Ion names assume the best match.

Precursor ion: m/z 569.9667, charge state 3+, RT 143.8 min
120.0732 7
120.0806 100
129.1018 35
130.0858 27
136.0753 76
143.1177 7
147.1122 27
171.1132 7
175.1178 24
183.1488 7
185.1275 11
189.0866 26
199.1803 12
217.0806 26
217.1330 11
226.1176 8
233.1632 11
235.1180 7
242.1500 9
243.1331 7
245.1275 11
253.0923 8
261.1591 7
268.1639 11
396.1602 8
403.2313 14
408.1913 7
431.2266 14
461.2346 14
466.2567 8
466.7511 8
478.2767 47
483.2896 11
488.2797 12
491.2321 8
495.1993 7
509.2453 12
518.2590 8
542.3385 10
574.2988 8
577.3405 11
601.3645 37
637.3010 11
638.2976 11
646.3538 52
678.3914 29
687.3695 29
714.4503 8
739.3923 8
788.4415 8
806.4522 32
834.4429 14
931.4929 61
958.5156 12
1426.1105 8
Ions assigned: 120.0806 imm(F), 129.1018 y1-H2O, 130.0858 y1-NH3, 136.0753 imm(Y), 143.1177 int IG-CO, 147.1122 y1, 171.1132 int IG, 217.1330 int PF-CO, 242.1500 b5(2+), 245.1275 int PF, 268.1639 int PIG, 408.1913 int PFY, 431.2266 int PIGY, 466.2567 y7(2+), 483.2896 b5, 646.3538 b6, 687.3695 y5, 834.4429 y6, 931.4929 y7
Possible identities: {"KSPIGYMPFYTYLK": "90%"}
Calculated monoisotopic mass: 1706.8742 Da
Error: +2.4 ppm
Share of listed intensity explained: 51%
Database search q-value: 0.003
Measured neutral mass: 1706.878 Da
Stretches of unproven order: K1-G5, Y10-L13

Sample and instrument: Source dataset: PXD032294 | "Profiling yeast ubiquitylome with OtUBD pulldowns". Species sampled: Saccharomyces cerevisiae. Sample conditions: material: whole cell lysate, affinity pulldown eluate; medium: YPD; time: mid-exponential phase. Protease for the digest: trypsin. Mass spectrometer: Q Exactive.